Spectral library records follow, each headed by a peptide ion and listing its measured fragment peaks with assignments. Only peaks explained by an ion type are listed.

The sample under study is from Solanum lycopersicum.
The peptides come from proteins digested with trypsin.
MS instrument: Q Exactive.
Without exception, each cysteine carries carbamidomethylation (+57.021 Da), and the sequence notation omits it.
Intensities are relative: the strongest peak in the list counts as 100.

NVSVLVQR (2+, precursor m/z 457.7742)
175.119 : 57 "y1"
186.124 : 83 "a2"
214.118 : 23 "b2"
283.141 : 7 "b3-H2O"
286.150 : 7 "y2-NH3"
300.192 : 4 "internal-SVL"
303.178 : 5 "y2"
385.217 : 4 "y3-NH3"
402.243 : 5 "y3"
515.331 : 14 "y4"
614.401 : 14 "y5"
701.432 : 100 "y6"
Match confidence: near certain, 99%

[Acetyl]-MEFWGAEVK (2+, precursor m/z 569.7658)
120.081 : 100 "Imm-F"
129.066 : 5 "internal-GA"
129.102 : 16 "y1-H2O"
130.086 : 27 "y1-NH3"
146.063 : 82 "a1"
147.113 : 39 "y1"
159.092 : 57 "Imm-W"
174.058 : 78 "b1"
244.108 : 4 "internal-WG"
246.181 : 40 "y2"
258.109 : 19 "internal-GAE"
303.100 : 61 "b2"
315.145 : 7 "internal-WGA"
336.672 : 21 "y6-NH3(2+)"
357.175 : 7 "internal-GAEV"
357.213 : 17 "y3-H2O"
375.224 : 8 "y3"
391.176 : 5 "internal-FWG"
444.188 : 16 "internal-WGAE"
446.259 : 18 "y4"
450.173 : 7 "b3"
503.281 : 88 "y5"
689.360 : 78 "y6"
836.433 : 39 "y7"
965.469 : 16 "y8"
Match confidence: near certain, 99%

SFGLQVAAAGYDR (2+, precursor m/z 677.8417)
120.081 : 29 "Imm-F"
129.066 : 12 "internal-AG"
136.076 : 26 "Imm-Y"
143.118 : 16 "internal-GL-CO"
171.113 : 10 "internal-GL"
175.119 : 60 "y1"
200.139 : 4 "internal-QV-CO"
207.113 : 59 "a2"
228.134 : 3 "internal-QV"
235.107 : 33 "b2"
242.151 : 4 "internal-LQ"
292.129 : 78 "b3"
299.171 : 17 "internal-GLQ"
377.220 : 17 "a4"
405.216 : 5 "b4"
466.731 : 4 "y9-H2O(2+)"
493.202 : 3 "y4-NH3"
510.228 : 19 "y4"
533.273 : 4 "b5"
581.268 : 25 "y5"
632.345 : 3 "b6"
652.305 : 40 "y6"
723.341 : 100 "y7"
822.410 : 78 "y8"
932.456 : 4 "y9-H2O"
933.447 : 21 "y9-NH3"
950.471 : 63 "y9"
1120.575 : 33 "y11"
Match confidence: near certain, 99%

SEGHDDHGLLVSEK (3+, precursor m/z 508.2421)
110.071 : 40 "Imm-H"
129.102 : 100 "y1-H2O"
130.086 : 47 "y1-NH3"
147.113 : 52 "y1"
167.093 : 14 "internal-GH-CO"
187.107 : 10 "internal-VS"
189.087 : 91 "a2"
195.088 : 27 "internal-GH"
199.072 : 6 "b2-H2O"
217.082 : 47 "b2"
253.094 : 11 "internal-HD"
258.145 : 26 "y2-H2O"
276.157 : 18 "y2"
310.114 : 18 "internal-GHD"
363.187 : 58 "y3"
389.641 : 16 "b7(2+)"
409.146 : 10 "b8-H2O(2+)"
418.152 : 55 "b8(2+)"
423.200 : 12 "internal-DHGL"
425.143 : 11 "internal-GHDD"
462.257 : 29 "y4"
474.694 : 46 "b9(2+)"
531.237 : 13 "b10(2+)"
575.340 : 27 "y5"
641.215 : 10 "b6"
653.825 : 29 "y12(2+)"
688.427 : 5 "y6"
745.443 : 23 "y7"
835.298 : 12 "b8"
948.387 : 11 "b9"
Match confidence: near certain, 99%